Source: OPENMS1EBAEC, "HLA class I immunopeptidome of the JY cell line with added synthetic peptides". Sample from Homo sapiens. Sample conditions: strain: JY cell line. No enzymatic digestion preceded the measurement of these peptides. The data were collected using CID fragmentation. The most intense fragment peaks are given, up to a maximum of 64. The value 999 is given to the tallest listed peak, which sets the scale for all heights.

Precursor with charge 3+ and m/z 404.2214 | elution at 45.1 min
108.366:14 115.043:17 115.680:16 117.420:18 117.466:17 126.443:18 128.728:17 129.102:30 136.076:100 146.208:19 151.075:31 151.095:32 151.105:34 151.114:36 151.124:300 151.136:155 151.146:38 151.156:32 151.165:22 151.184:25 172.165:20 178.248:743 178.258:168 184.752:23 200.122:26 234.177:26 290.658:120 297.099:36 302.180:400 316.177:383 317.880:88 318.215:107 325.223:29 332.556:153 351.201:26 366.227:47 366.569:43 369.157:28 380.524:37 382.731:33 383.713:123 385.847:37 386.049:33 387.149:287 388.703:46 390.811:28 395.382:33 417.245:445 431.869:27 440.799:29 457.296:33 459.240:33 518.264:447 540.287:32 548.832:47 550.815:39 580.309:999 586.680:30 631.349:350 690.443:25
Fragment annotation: 417.245: y3+, 580.309: y4+, 290.658: y4++, 518.264: b4+, 631.349: b5+, 316.177: b5++, 540.287: b8++, 200.122: y3-H2O++, 325.223: b3-CH4SO+, 388.703: b6-H2O++, 136.076: imm Y
Ranking:
* KLM(ox)ELYERL (95%)
Elemental formula: C54H91N13O16S | Share of listed intensity explained: 45% | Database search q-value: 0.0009 | Protein's organism: Homo sapiens | Neutral mass: 1209.642 Da